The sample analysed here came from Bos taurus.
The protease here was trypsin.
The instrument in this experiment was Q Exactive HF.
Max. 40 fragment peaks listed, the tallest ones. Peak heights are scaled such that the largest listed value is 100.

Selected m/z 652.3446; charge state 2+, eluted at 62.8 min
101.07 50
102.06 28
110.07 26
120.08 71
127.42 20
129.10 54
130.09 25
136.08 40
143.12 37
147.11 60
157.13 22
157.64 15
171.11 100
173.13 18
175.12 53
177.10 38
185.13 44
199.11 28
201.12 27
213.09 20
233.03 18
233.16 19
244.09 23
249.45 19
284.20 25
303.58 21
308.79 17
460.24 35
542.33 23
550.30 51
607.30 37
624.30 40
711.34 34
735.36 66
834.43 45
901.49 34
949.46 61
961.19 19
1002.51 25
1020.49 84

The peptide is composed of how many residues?
12 residues long.

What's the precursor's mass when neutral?
1302.675 Da, which is the difference m/z − 1.00728 multiplied by 2.

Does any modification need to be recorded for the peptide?
No modification to report.

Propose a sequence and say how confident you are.
#1 VAIADVQFGPMR (99%)

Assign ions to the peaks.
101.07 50 Q immonium
102.06 28 unknown
110.07 26 unknown
120.08 71 F immonium
127.42 20 unknown
129.10 54 unknown
130.09 25 unknown
136.08 40 unknown
143.12 37 a2
147.11 60 unknown
157.13 22 int AI-CO
157.64 15 unknown
171.11 100 b2
173.13 18 unknown
175.12 53 y1
177.10 38 unknown
185.13 44 int AI
199.11 28 unknown
201.12 27 unknown
213.09 20 unknown
233.03 18 unknown
233.16 19 unknown
244.09 23 unknown
249.45 19 unknown
284.20 25 b3
303.58 21 unknown
308.79 17 unknown
460.24 35 y4
542.33 23 unknown
550.30 51 unknown
607.30 37 y5
624.30 40 unknown
711.34 34 unknown
735.36 66 y6
834.43 45 y7
901.49 34 b9
949.46 61 y8
961.19 19 unknown
1002.51 25 unknown
1020.49 84 y9

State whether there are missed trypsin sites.
Missed sites: 0.

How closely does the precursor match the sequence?
Calculated m/z 652.3450 implies an error of -0.6 ppm.